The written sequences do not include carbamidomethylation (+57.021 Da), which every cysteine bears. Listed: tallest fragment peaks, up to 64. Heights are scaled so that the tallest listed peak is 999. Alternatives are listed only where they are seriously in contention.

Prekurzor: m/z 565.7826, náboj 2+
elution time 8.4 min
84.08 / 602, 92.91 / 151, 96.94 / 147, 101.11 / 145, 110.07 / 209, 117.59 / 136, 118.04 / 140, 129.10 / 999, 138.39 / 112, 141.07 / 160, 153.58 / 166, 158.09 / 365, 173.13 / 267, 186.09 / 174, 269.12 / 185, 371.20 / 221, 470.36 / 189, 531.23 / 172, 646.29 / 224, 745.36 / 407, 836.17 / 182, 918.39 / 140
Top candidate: NATVTICHSK 90%
Backbone bonds with an ion: 4 of 9 | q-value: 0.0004 | Residues the ladder does not order: N1-A2, T3-V4, T5-I6, H8-K10
Assignments: 371.20 is y3+ +HSK, 531.23 is y4+ +C, 745.36 is y6+ +TI, 186.09 is b2+ +NA, 129.10 is y1-H2O+, 269.12 is b3-H2O+, 158.09 is a2+, 84.08 is imm. K-NH3, 101.11 is imm. K, 110.07 is imm. H

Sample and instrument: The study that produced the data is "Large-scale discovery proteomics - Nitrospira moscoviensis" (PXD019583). Organism of origin: Nitrospira moscoviensis. Recorded for this sample: run type: fraction series; strain: M-1; genome: NZ_CP011801.1; material: cells; medium: NOB mineral salts medium with nitrite; setting: membrane bioreactor, steady state; extract: soluble protein fraction, high pH reversed-phase fractionated; fraction: high pH fraction 3. Enzyme used for proteolysis: trypsin. The instrument was Q Exactive.